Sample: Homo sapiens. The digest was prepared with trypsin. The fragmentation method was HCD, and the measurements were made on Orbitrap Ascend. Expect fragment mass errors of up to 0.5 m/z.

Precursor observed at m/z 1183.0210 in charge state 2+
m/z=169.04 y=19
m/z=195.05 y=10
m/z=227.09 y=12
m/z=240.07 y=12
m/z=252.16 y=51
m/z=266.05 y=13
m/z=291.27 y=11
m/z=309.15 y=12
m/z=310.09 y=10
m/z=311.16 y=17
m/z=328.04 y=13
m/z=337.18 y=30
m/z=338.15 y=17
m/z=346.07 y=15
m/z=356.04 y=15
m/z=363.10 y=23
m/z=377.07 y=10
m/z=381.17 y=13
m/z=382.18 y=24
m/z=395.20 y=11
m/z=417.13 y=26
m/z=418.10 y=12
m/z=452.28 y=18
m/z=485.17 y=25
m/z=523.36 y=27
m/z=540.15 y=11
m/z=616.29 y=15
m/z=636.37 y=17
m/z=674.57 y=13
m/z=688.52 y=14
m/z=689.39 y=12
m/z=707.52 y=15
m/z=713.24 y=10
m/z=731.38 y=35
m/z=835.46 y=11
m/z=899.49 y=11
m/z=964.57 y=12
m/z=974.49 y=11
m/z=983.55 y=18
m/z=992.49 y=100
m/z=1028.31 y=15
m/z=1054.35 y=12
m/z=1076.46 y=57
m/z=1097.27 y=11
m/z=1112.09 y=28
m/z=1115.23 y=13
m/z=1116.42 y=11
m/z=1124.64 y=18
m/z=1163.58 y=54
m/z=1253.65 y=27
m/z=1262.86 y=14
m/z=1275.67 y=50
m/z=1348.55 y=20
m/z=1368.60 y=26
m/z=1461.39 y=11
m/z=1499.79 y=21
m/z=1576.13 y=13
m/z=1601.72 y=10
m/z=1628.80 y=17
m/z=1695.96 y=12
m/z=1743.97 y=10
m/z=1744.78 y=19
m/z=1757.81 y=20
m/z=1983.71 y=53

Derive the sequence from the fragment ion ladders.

Precursor neutral mass is 2364.027 Da (m/z 1183.0210, charge state 2+).

In the y series, reading runs from the C-terminus and begins at water plus a proton (19.018):
y? 252.16: +233.14 = residues left unassigned
y? 381.17: +129.01 = E
y? 452.28: +71.11 = A
y? 523.36: +71.08 = A
y? 636.37: +113.01 = L/I
y? 707.52: +71.15 = A
y? 835.46: +127.94 = K/Q
y? 964.57: +129.11 = E
y? 1124.64: +160.07 = C(+57.02)
y? 1253.65: +129.01 = E
y? 1368.60: +114.95 = D
y? 1499.79: +131.19 = M
y? 1628.80: +129.01 = E
y? 1757.81: +129.01 = E
y? 1983.71: +225.90 = a mass that would fit E + P, or L/I + L/I
From the last y ion up to MH+: 381.32 = residues left unassigned

b ladder, read from the N-terminal end, beginning with a proton (1.007):
b? 311.16: +310.15 = a mass that would fit F + Y, or M(+15.99) + Y
b? 382.18: +71.02 = A

From these steps alone: [310.15 Da]A[225.90 Da]EEMDEC[Carbamidomethyl]E(K/Q)ALAAE[233.14 Da]. Each L may be isoleucine.

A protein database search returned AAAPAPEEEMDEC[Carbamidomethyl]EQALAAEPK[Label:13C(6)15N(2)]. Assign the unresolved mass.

- AAAP: calculated 310.164, observed 310.15
- PE: calculated 226.095, observed 225.90
- PK[Label:13C(6)15N(2)]: calculated 233.162, observed 233.14
The whole peptide comes to 2364.034 Da, against 2364.027 measured.

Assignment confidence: 99%
Interpreted peaks: 252.16: y(2) | 311.16: b(4) | 381.17: y(3) | 382.18: b(5) | 452.28: y(4) | 523.36: y(5) | 636.37: y(6) | 707.52: y(7) | 835.46: y(8) | 964.57: y(9) | 983.55: y(17)-H2O^2 | 992.49: y(17)^2 | 1028.31: y(18)^2 | 1076.46: y(19)^2 | 1112.09: y(20)^2 | 1124.64: y(10) | 1253.65: y(11) | 1368.60: y(12) | 1499.79: y(13) | 1628.80: y(14) | 1757.81: y(15) | 1983.71: y(17)